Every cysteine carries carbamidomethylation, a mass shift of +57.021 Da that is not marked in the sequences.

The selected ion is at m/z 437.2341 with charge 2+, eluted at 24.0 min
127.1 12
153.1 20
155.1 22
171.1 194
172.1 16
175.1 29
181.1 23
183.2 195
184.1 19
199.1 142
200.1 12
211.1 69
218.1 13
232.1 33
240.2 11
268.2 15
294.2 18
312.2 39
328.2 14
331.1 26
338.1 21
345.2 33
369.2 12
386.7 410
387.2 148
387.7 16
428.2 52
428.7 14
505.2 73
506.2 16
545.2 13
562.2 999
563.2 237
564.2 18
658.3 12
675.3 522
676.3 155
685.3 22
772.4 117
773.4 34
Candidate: TPLYSHR 0.75
Measured neutral mass: 872.454 Da
Peaks accounted for:
| m/z | ion |
|---|---|
| 562.2 | y4 |
| 675.3 | y5 |
| 386.7 | y6++ |
| 563.2 | y4 isotope |
| 171.1 | a2 |
| 676.3 | y5 isotope |
| 199.1 | b2 |
| 772.4 | y6 |
| 428.2 | prec-H2O++ |
| 773.4 | y6 isotope |
| 175.1 | y1 |
| 181.1 | b2-H2O |
| 338.1 | y5++ |

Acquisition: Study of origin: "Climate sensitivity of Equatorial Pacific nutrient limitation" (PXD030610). The sample: organism: marine plankton community; material: filtered near-surface seawater particles. Proteolysis was carried out with trypsin. Mass spectrometer: Orbitrap Fusion. Fragmentation method: HCD. MS2 resolution: low (0.5 m/z tolerance).